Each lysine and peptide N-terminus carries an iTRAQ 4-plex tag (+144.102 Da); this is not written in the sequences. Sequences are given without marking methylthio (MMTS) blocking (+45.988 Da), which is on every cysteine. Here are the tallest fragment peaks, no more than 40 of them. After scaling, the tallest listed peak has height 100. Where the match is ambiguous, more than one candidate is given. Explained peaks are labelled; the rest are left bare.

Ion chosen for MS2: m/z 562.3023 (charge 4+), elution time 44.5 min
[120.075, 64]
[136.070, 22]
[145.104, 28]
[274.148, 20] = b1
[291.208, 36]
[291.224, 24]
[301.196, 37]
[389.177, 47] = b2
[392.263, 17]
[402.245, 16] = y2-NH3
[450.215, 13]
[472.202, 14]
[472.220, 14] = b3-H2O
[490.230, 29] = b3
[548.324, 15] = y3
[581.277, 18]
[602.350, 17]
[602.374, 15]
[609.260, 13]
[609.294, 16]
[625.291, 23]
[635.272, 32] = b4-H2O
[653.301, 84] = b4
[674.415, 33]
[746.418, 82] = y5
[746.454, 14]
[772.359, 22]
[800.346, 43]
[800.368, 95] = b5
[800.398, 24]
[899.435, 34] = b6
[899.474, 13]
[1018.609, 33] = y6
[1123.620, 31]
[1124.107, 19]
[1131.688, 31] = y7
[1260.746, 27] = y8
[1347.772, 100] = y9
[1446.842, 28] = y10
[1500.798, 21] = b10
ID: EDTYFVSELKPTEQK
Conf.: 0.99
Monoisotopic mass: 2245.1843 Da | Mass error: -1.9 ppm | Backbone bonds with an ion: 11 of 14 | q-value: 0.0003 | Order taken from the database: P11-T12, E13-K15

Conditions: Source organism: Arabidopsis thaliana. Conditions of this sample: material: root; fraction: SCX fraction 48. Enzymatic digestion was performed using trypsin. Run on TripleTOF 5600.